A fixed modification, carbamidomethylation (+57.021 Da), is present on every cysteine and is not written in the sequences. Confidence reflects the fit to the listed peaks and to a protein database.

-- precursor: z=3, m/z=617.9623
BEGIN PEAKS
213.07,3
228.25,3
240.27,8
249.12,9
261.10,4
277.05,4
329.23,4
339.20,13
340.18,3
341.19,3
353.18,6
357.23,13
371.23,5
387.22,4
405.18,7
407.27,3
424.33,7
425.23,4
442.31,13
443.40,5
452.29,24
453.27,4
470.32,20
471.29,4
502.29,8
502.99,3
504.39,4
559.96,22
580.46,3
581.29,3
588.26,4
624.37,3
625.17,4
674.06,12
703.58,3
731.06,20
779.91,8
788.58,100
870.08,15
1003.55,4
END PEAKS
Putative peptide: LYDNVEN(deam)GNEAKRSLE (0.95)
Mods: deamidation on N7 | Calculated monoisotopic mass: 1850.8646 Da | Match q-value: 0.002 | Protein: Probable ketol-acid reductoisomerase, mitochondrial (ilv5, P78827) | Location: 349-364 | Stretches of unproven order: G8-E10, A11-K12, R13-S14, L15-E16
Peak assignments:
ion	m/z
y14^2+	788.58
y10^2+	559.96
y13^2+	731.06
y15^2+	870.08
y12^2+	674.06
a2	249.12
y4	504.39
y2	261.10
y9	1003.55
b2	277.05
b5-NH3	588.26
y11^2+	624.37
y6	703.58

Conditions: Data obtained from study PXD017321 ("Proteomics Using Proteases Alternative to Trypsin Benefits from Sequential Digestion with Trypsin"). The sample material stems from Schizosaccharomyces pombe OY26. Recorded for this sample: strain: oy26; material: whole cell lysate; extract: in-gel digest with GluC. The digesting enzyme was Glu-C. Spectra were acquired by CID fragmentation; the instrument was LTQ Orbitrap Elite. Fragments were measured at unit resolution, so match them within 0.5 m/z.